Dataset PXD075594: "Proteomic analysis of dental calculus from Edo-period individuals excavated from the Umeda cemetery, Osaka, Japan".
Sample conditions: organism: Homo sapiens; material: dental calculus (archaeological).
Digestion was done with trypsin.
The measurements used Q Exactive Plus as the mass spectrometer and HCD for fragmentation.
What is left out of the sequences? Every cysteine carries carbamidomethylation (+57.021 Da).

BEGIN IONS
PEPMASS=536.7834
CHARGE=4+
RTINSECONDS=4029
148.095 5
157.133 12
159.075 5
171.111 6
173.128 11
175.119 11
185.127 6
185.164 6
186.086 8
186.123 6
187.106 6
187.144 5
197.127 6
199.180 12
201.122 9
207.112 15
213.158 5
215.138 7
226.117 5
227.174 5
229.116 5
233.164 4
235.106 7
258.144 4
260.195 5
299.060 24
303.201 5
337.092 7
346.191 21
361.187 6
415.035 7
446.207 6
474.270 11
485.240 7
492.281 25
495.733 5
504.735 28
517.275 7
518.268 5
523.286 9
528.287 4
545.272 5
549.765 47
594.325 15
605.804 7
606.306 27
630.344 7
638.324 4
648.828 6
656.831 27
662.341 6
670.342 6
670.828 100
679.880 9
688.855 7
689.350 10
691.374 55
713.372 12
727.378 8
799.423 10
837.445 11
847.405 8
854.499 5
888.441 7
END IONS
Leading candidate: TGRNPRTGEEIQ[Deamidated]IPAGYGVK 0.90
Mods: deamidation on Q12; Molecular formula: C92H150N28O31; Theoretical neutral mass: 2143.1022 Da; Precursor error: +1.1 ppm; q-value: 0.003; Order not shown by the fragments: T1-G2, R3-E9, G16-Y17, G18-K20
Explained peaks:
303.201 → y3
523.286 → y5
594.325 → y6
691.374 → y7
346.191 → y7++
159.075 → b2
485.240 → b9++
549.765 → b10++
606.306 → b11++
670.828 → b12++
226.117 → internal-PAG
545.272 → internal-PAGYGV